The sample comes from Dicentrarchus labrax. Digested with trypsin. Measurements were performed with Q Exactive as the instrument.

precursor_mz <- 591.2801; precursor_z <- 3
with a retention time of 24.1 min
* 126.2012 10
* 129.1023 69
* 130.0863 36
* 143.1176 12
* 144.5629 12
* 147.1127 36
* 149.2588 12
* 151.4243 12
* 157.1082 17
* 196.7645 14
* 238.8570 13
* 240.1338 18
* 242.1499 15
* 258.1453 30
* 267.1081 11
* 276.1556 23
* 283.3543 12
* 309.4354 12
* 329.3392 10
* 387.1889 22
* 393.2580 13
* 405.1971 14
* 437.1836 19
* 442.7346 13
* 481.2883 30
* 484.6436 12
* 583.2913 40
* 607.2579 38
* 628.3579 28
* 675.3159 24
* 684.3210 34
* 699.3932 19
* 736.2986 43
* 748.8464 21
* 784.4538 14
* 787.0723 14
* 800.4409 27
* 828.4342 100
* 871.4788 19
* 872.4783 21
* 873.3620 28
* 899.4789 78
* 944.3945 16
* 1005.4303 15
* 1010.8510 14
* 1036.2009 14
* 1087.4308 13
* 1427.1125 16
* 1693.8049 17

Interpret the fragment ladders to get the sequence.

For precursor m/z 591.2801 and charge 3+: neutral mass 1770.818 Da.

The y ions, taken from the C-terminus, build up from water plus a proton (19.018):
y1 147.1127: +128.0949 = K
y2 276.1556: +129.0429 = E
y3 405.1971: +129.0415 = E
y5 607.2579: +202.0608 = possibly A + M, or D + S (order not shown)
y6 736.2986: +129.0407 = E
y7 873.3620: +137.0634 = H
y8 944.3945: +71.0325 = A
Subtracting the last y ion from MH+: 827.43 = a gap of unknown composition

b-ion series, N-terminus onward, starting at 1.007 (a proton):
b(n) 481.2883: +480.2810 = a gap of unknown composition
b(n) 628.3579: +147.0696 = F
b(n) 699.3932: +71.0353 = A
b(n) 828.4342: +129.0410 = E
b(n) 899.4789: +71.0447 = A

That gives {480.2810}FAEAHE{202.0608}EEK; these steps do not settle the rest.

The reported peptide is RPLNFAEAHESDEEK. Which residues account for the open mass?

RPLN accounts for the 480.2810 gap (calc. 480.281).
SD accounts for the 202.0608 gap (calc. 202.059).
The peptide's calculated mass is 1770.817 Da.

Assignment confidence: high
Assigned peaks: y1-H2O 129.1023; y1-NH3 130.0863; y1 147.1127; y2-H2O 258.1453; internal HE 267.1081; y2 276.1556; y3-H2O 387.1889; y3 405.1971; y7++ 437.1836; b4 481.2883; b10++ 583.2913; y5 607.2579; b5 628.3579; b12-H2O++ 675.3159; b12++ 684.3210; b6 699.3932; y6 736.2986; b13++ 748.8464; a7 800.4409; b7 828.4342; a8 871.4788; a8 13C 872.4783; y7 873.3620; b8 899.4789; y8 944.3945